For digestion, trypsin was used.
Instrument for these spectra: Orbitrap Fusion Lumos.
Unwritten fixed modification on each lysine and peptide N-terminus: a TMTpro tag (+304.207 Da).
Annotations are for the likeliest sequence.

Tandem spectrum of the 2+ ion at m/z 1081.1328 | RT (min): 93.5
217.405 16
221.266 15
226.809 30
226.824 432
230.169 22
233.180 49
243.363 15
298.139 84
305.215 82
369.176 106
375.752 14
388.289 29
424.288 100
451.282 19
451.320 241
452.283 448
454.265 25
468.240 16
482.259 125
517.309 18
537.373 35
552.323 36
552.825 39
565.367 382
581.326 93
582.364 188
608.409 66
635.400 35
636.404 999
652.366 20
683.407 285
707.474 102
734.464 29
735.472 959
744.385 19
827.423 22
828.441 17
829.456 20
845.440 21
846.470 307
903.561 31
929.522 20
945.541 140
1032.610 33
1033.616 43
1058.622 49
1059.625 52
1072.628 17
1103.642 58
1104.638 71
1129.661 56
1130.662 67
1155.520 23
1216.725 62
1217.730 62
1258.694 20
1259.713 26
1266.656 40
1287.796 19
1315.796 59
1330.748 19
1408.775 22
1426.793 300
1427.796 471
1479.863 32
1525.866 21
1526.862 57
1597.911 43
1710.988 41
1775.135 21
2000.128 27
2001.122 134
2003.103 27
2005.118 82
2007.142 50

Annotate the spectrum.
y1 451.320
y2 582.364
y3 683.407
y4 846.470
y5 945.541
y6 1058.622
y7 1129.661
y8 1258.694
y10 1426.793
y11 1525.866
b1 452.283
b2 565.367
b3 636.404
b4 735.472
b6 903.561
b7 1032.610
b8 1103.642
b9 1216.725
b10 1315.796
y10-H2O 1408.775
a1 424.288
a2 537.373
a3 608.409
a4 707.474
a10 1287.796
prec-NH3 2+ 1072.628
internal PAE 298.139
internal PAEA 369.176
internal PAEAL 482.259
internal PAEALV 581.326
cleaved tag 305.215
y6 isotope 1059.625
b8 isotope 1104.638
y7 isotope 1130.662
b9 isotope 1217.730
y10 isotope 1427.796

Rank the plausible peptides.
{"FLAVPAEALVYTMK": "99%"}

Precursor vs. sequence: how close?
theoretical_mz=1081.1330; error=-0.2 ppm.

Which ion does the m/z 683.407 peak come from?
The identity of the m/z 683.407 peak is y3: the last 3 residues (TMK), charge 1+.